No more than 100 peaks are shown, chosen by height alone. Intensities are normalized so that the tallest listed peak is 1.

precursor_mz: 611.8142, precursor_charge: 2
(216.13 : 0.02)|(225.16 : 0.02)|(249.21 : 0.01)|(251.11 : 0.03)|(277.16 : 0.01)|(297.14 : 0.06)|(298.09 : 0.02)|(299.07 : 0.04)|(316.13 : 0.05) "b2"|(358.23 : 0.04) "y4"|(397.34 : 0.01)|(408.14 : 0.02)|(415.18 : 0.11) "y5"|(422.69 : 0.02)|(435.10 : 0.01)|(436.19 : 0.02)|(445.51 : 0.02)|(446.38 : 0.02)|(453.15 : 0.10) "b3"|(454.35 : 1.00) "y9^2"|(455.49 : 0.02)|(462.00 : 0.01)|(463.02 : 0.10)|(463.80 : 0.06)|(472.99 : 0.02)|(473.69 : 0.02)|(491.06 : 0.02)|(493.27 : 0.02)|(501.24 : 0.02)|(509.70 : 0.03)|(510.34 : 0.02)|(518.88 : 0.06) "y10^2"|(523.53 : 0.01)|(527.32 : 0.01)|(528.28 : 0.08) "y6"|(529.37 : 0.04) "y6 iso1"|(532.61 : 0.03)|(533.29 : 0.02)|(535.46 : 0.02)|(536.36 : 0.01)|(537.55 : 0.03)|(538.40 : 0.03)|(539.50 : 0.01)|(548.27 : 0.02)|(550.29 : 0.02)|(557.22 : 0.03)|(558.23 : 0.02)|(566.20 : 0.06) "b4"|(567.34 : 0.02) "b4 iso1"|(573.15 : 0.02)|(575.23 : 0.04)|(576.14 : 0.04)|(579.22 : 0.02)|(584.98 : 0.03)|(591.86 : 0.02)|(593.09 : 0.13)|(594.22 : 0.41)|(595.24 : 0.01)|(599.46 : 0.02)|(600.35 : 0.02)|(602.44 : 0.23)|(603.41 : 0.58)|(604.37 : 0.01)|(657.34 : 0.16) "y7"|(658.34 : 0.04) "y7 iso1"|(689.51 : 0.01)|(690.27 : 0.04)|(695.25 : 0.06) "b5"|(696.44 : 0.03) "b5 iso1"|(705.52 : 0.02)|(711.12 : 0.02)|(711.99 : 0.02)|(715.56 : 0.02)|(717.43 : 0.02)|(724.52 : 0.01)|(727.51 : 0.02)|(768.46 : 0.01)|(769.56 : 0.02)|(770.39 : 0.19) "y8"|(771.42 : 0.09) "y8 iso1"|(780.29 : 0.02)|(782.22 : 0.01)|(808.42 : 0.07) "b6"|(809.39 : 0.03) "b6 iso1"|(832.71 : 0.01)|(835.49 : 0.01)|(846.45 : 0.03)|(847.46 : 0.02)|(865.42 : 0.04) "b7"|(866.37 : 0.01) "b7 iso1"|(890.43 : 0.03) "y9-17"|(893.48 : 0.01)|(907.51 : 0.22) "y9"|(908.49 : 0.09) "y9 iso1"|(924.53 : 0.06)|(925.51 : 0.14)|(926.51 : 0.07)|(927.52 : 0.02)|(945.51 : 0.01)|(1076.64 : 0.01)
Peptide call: WEHLELGPGGK
Confidence in the match: near certain, 99%
Also possible: none close
PTMs: none; Matched intensity: 45%; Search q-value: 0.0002; Protein match: KOW domain-containing protein (CHLRE_16g652550v5, A8J9D9)

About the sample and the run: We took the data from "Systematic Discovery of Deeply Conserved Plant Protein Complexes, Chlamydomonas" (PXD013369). The sample was sourced from Chlamydomonas reinhardtii. Recorded for this sample: run type: fraction series; strain: UTEX 2337 (cell wall-less); material: whole cells; extract: nuclear extract (CelLytic PN kit); method: size exclusion fractionation (BioSep-SEC-s4000), Orbitrap Fusion; fraction: 14. The sample was digested using trypsin. Fragment tolerance: 0.5 m/z.